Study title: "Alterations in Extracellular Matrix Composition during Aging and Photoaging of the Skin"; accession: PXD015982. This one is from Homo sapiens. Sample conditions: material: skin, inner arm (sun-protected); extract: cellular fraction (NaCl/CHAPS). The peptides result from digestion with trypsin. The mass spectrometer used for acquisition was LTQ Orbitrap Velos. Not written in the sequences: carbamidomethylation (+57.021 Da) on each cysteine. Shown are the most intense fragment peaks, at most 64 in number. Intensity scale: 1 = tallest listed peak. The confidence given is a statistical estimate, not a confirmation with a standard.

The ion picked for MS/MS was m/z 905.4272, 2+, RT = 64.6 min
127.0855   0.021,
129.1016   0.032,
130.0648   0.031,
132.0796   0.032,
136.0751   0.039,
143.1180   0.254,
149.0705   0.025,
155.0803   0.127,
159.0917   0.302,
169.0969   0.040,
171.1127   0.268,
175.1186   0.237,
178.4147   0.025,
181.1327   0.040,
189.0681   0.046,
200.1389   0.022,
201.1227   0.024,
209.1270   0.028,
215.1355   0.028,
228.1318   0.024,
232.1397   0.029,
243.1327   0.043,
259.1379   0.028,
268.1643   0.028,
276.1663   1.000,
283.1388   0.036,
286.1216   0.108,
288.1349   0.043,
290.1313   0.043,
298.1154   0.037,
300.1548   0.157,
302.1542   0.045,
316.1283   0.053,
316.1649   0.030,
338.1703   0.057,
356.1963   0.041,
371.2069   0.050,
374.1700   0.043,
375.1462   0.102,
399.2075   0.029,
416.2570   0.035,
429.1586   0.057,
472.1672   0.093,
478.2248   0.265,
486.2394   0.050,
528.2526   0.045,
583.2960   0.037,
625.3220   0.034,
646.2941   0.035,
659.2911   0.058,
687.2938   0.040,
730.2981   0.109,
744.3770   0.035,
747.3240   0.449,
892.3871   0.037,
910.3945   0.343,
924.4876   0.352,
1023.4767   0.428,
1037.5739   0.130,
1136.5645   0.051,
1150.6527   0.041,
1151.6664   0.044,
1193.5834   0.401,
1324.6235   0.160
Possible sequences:
* GLEWMGIIYPGDSDTR (confidence 0.99)
Formula: C80H120N20O26S; Monoisotopic mass: 1808.8403 Da; Share of listed intensity explained: 74%; Backbone bonds with an ion: 11 of 15; Protein match: Immunoglobulin heavy variable 5-51 (IGHV5-51, A0A0C4DH38); Protein positions: 63-78; Precursor neutral mass: 1808.840 Da
Labelled peaks:
127.0855   0.021 = int PG-CO,
129.1016   0.032 = ?,
130.0648   0.031 = ?,
132.0796   0.032 = ?,
136.0751   0.039 = imm(Y),
143.1180   0.254 = a2,
149.0705   0.025 = ?,
155.0803   0.127 = int PG,
159.0917   0.302 = imm(W),
169.0969   0.040 = ?,
171.1127   0.268 = b2,
175.1186   0.237 = y1,
178.4147   0.025 = ?,
181.1327   0.040 = ?,
189.0681   0.046 = int MG,
200.1389   0.022 = ?,
201.1227   0.024 = ?,
209.1270   0.028 = ?,
215.1355   0.028 = ?,
228.1318   0.024 = ?,
232.1397   0.029 = ?,
243.1327   0.043 = int LE,
259.1379   0.028 = y2-NH3,
268.1643   0.028 = ?,
276.1663   1.000 = y2,
283.1388   0.036 = ?,
286.1216   0.108 = ?,
288.1349   0.043 = int EW-CO,
290.1313   0.043 = ?,
298.1154   0.037 = ?,
300.1548   0.157 = b3,
302.1542   0.045 = int MGI,
316.1283   0.053 = int EW,
316.1649   0.030 = ?,
338.1703   0.057 = ?,
356.1963   0.041 = ?,
371.2069   0.050 = ?,
374.1700   0.043 = y3-NH3,
375.1462   0.102 = int WMG,
399.2075   0.029 = ?,
416.2570   0.035 = ?,
429.1586   0.057 = ?,
472.1672   0.093 = int PGDSD,
478.2248   0.265 = y4,
486.2394   0.050 = b4,
528.2526   0.045 = ?,
583.2960   0.037 = ?,
625.3220   0.034 = ?,
646.2941   0.035 = ?,
659.2911   0.058 = ?,
687.2938   0.040 = ?,
730.2981   0.109 = y7-NH3,
744.3770   0.035 = ?,
747.3240   0.449 = y7,
892.3871   0.037 = y8-H2O,
910.3945   0.343 = y8,
924.4876   0.352 = ?,
1023.4767   0.428 = y9,
1037.5739   0.130 = ?,
1136.5645   0.051 = y10,
1150.6527   0.041 = ?,
1151.6664   0.044 = ?,
1193.5834   0.401 = y11,
1324.6235   0.160 = y12